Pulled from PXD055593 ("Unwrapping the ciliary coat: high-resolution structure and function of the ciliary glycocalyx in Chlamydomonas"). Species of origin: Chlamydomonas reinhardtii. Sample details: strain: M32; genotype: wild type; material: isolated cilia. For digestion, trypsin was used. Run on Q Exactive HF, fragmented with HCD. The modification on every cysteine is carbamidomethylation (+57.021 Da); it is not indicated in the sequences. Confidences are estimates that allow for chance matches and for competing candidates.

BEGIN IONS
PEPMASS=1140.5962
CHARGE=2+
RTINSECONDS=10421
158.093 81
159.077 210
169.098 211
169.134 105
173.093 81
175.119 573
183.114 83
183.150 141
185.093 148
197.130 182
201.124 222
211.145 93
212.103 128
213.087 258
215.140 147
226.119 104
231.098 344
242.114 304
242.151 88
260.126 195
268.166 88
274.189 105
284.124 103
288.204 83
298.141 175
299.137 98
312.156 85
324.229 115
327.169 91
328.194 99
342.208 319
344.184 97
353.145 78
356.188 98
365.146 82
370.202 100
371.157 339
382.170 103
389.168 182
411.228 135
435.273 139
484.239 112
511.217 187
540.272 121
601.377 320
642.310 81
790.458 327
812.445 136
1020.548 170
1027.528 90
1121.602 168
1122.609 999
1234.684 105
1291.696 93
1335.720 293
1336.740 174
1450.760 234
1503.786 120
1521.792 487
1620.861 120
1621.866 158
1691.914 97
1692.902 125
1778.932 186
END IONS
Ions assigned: y1-NH3 at 158.093, b2 at 159.077, internal AT at 173.093, y1 at 175.119, internal IS-H2O at 183.114, internal TL-H2O at 197.130, internal IS at 201.124, internal TE-H2O at 213.087, internal TL at 215.140, internal TE at 231.098, b3-H2O at 242.114, internal AVA at 242.151, b3 at 260.126, y2 at 288.204, internal TEI at 344.184, b4-H2O at 371.157, b4 at 389.168, y3 at 435.273, b5-H2O at 484.239, b7-H2O at 642.310, y7 at 790.458, y9 at 1020.548, y10 at 1121.602, y11 at 1234.684, y12 at 1335.720, y13 at 1450.760, y14-H2O at 1503.786, y14 at 1521.792, y15 at 1620.861, y15 M+1 at 1621.866, y16 at 1691.914, y17 at 1778.932
Suggested sequence: SATEISAVADTLTTEGAQVFLR
Confidence in the match: almost certain
Close rivals: none in contention
Mods: none; Formula: C98H162N26O36; Theoretical neutral mass: 2279.1645 Da; Share of listed intensity explained: 55%; Bonds covered: 16 of 21; Precursor neutral mass: 2279.178 Da; Residues whose order the peaks leave open: S1-A2, T14-E15, G16-V19